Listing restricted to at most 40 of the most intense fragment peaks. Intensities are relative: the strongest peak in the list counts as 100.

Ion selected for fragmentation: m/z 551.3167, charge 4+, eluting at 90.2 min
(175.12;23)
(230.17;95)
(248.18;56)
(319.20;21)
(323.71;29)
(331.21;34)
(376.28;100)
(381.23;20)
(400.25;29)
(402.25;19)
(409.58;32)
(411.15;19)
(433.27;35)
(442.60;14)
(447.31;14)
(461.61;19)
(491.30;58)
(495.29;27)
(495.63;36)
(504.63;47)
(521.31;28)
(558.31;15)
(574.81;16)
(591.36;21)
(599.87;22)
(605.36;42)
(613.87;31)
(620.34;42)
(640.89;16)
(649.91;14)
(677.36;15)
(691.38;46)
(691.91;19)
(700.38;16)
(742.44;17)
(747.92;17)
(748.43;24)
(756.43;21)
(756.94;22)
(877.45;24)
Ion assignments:
376.28,y1
491.30,y2
620.34,y3
691.38,y4
877.45,y6
319.20,b4^2
613.87,b10^2
409.58,b10^3
442.60,b11^3
691.91,b12^2
461.61,b12^3
756.43,b13^2
504.63,b13^3
521.31,b8-NH3^2
605.36,b10-NH3^2
747.92,b13-NH3^2
230.17,whole tag
756.94,b13^2 M+1
Suggested sequence: [TMT6plex]-GPPRPRPAPAVGEAEDK[TMT6plex] (confident)
Modifications: a TMT 6/10/11-plex tag on the N-terminus and a TMT 6/10/11-plex tag on K17
Precursor error: +2.5 ppm
Matched intensity: 57%
Backbone bonds with an ion: 8 of 16
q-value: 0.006
Taxon: Homo sapiens
Precursor neutral mass: 2201.238 Da

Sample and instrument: Taxonomy: Homo sapiens. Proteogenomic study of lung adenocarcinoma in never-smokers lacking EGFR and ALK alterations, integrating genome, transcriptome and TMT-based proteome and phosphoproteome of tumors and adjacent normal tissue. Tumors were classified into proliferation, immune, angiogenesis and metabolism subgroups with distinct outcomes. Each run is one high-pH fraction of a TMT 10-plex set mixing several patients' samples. Protein digestion was performed with trypsin. The mass spectrometer used was Q Exactive, with HCD as the fragmentation method.